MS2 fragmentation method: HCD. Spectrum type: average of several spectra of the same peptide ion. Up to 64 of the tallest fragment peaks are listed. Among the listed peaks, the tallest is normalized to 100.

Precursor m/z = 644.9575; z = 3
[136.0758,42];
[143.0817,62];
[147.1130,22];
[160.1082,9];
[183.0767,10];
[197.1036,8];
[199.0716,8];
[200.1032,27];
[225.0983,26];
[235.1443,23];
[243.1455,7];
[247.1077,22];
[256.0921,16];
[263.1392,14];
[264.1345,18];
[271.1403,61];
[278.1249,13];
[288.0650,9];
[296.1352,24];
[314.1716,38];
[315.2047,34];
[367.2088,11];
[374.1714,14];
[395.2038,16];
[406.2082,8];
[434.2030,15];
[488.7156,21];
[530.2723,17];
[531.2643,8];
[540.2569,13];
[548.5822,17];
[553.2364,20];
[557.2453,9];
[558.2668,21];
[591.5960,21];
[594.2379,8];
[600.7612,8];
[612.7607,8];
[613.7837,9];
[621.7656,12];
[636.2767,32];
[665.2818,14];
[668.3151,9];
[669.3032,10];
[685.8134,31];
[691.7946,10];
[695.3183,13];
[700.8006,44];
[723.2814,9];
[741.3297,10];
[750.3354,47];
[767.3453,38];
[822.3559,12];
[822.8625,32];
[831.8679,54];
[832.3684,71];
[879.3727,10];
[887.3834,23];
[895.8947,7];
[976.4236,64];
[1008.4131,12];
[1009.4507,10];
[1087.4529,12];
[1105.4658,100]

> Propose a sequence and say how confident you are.
1. AAQYVASHPGEVC(gsh)PAK	99%

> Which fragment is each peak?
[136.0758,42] Imm-Y;
[143.0817,62] b(2);
[147.1130,22] y(1);
[160.1082,9] unassigned;
[183.0767,10] unassigned;
[197.1036,8] internal-SH-CO;
[199.0716,8] unassigned;
[200.1032,27] internal-AQ;
[225.0983,26] internal-SH;
[235.1443,23] internal-YV-CO;
[243.1455,7] a(3);
[247.1077,22] unassigned;
[256.0921,16] unassigned;
[263.1392,14] internal-YV;
[264.1345,18] unassigned;
[271.1403,61] b(3);
[278.1249,13] internal-ASH-H2O;
[288.0650,9] unassigned;
[296.1352,24] internal-ASH;
[314.1716,38] unassigned;
[315.2047,34] y(3);
[367.2088,11] unassigned;
[374.1714,14] unassigned;
[395.2038,16] internal-VASH;
[406.2082,8] a(4);
[434.2030,15] b(4);
[488.7156,21] unassigned;
[530.2723,17] unassigned;
[531.2643,8] unassigned;
[540.2569,13] unassigned;
[548.5822,17] unassigned;
[553.2364,20] y(8)^2;
[557.2453,9] unassigned;
[558.2668,21] unassigned;
[591.5960,21] unassigned;
[594.2379,8] unassigned;
[600.7612,8] unassigned;
[612.7607,8] y(9)-H2O^2;
[613.7837,9] unassigned;
[621.7656,12] y(9)^2;
[636.2767,32] unassigned;
[665.2818,14] y(10)^2;
[668.3151,9] unassigned;
[669.3032,10] unassigned;
[685.8134,31] unassigned;
[691.7946,10] y(11)-H2O^2;
[695.3183,13] unassigned;
[700.8006,44] y(11)^2;
[723.2814,9] y(4);
[741.3297,10] y(12)-H2O^2;
[750.3354,47] y(12)^2;
[767.3453,38] unassigned;
[822.3559,12] y(5);
[822.8625,32] y(13)-H2O^2;
[831.8679,54] y(13)^2;
[832.3684,71] y(13)^2 isotope;
[879.3727,10] unassigned;
[887.3834,23] y(14)-NH3^2;
[895.8947,7] y(14)^2;
[976.4236,64] unassigned;
[1008.4131,12] y(7);
[1009.4507,10] unassigned;
[1087.4529,12] y(8)-H2O;
[1105.4658,100] y(8)

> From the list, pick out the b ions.
b2, b3 and b4.

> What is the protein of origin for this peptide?
Alkyl hydroperoxide reductase C (ahpC, P0AE08), residues 154 to 169.